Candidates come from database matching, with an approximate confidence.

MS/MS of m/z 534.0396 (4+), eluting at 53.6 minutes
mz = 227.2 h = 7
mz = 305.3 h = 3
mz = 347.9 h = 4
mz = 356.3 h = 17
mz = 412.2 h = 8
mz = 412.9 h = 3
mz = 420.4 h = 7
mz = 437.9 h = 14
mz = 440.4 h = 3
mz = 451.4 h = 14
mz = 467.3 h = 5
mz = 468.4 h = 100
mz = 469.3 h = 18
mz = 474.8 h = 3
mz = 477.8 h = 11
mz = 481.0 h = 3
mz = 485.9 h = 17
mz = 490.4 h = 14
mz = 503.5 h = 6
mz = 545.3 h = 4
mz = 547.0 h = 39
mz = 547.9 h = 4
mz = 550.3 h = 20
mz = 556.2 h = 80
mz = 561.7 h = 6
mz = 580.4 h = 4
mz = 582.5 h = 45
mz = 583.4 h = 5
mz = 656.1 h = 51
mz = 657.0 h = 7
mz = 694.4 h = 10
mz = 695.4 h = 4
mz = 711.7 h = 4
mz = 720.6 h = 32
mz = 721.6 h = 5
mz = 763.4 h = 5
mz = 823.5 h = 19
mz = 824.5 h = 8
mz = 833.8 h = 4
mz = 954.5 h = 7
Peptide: [+304.2054]-YPEEFALRDQEK[+304.2054], probability 0.99
Modified residues: an iTRAQ 8-plex tag on the N-terminus and an iTRAQ 8-plex tag on K12; Molecular formula: C82[13C]14H149N23[15N]2O29; Calculated mass: 2132.1363 Da; Error: -3.3 ppm; Intensity explained: 75%; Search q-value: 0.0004; From protein: 6-phosphofructo-2-kinase/fructose-2,6-bisphosphatase 2 (Pfkfb2, Q9JJH5)
Identified fragments: 451.4: y1, 580.4: y2, 490.4: y5(2+), 547.0: y6(2+), 582.5: y7(2+), 437.9: y8(3+), 720.6: y9(2+), 556.2: y11(3+), 468.4: b1, 694.4: b3, 485.9: b5(2+), 440.4: a1, 656.1: y8(2+) or b8(2+), 823.5: y4 or b4, 469.3: b1 isotope, 695.4: b3 isotope

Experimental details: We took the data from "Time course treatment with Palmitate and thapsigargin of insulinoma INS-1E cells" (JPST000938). Organism of origin: Rattus rattus. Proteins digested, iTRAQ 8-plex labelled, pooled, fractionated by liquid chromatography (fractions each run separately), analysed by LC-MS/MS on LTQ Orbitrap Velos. Sample details: material: INS-1E insulinoma cells; strain: INS-1E. Cleaved with trypsin. MS instrument: LTQ Orbitrap Velos | fragmentation: CID. The fragment scans are low resolution (about ±0.5 m/z).